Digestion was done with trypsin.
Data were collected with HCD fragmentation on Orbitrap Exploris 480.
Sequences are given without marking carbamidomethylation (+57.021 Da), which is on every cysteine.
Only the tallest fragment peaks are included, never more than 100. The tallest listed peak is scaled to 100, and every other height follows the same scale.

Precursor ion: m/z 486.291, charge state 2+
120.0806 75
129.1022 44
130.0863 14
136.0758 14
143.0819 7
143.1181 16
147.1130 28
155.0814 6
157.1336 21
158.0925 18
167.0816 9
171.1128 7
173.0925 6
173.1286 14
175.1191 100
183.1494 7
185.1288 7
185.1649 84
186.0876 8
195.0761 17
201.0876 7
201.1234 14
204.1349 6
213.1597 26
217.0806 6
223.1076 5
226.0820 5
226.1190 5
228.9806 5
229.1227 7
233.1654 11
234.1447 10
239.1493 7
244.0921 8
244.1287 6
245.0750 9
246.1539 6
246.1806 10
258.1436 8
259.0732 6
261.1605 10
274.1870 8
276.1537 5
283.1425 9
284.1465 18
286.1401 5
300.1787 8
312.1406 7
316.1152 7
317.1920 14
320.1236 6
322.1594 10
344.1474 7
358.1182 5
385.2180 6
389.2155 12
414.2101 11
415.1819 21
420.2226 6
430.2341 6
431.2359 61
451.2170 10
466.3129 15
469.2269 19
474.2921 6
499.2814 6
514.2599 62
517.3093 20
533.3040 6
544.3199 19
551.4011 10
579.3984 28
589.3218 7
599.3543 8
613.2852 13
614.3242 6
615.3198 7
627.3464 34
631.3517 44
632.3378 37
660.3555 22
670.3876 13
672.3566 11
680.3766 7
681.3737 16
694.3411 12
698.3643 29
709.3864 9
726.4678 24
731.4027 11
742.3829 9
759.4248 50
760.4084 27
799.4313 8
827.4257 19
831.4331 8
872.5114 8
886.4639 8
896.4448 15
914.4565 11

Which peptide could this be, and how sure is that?
VIVADEVVK
ID confidence: very strong, 99%

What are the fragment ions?
ion	m/z
y(1)-18	129.1022
y(1)-17	130.0863
y(1)	147.1130
a(2)	185.1649
b(2)	213.1597
y(2)	246.1806
y(4)	474.2921
y(5)	589.3218
y(6)	660.3555
y(7)	759.4248
y(8)	872.5114
Likely also present: LRDEIAESLNAAR/3 at m/z 486.59, with y(1) 175.1191, y(2) 246.1539, y(3) 317.1920, b(3) 385.2180, y(4) 431.2359, b(4) 514.2599, y(5) 544.3199, b(5) 627.3464, y(6) 631.3517, b(7) 827.4257, y(8) 831.4331, b(8) 914.4565